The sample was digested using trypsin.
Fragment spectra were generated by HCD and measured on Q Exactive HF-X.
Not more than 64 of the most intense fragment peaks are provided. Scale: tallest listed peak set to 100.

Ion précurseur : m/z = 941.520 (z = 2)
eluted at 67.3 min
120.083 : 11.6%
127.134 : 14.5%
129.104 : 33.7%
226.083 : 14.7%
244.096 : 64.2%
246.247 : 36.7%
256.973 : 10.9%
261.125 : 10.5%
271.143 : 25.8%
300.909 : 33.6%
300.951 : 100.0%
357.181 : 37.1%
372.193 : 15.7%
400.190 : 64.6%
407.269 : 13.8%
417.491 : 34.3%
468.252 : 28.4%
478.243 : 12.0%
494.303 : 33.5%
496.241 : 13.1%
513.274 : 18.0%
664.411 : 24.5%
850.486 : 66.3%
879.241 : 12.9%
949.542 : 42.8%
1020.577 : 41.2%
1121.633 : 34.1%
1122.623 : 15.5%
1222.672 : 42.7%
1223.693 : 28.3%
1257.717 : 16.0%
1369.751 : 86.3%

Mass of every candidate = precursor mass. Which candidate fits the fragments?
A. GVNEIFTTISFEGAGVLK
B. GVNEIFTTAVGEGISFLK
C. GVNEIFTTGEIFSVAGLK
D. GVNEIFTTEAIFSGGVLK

GVNEIFTTAVGEGISFLK, choice B. The b and y ions that match come to 7 for A, 11 for B, 7 for C and 7 for D.

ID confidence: fairly high
Assignments:
immonium F	120.083
a_2	129.104
NE-H2O internal	226.083
NE internal	244.096
b_3	271.143
NEI internal	357.181
a_4	372.193
b_4	400.190
y_3	407.269
y_4	494.303
b_5-NH3	496.241
b_5	513.274
y_6	664.411
y_8	850.486
y_9	949.542
y_10	1020.577
y_11	1121.633
y_12	1222.672
y_13	1369.751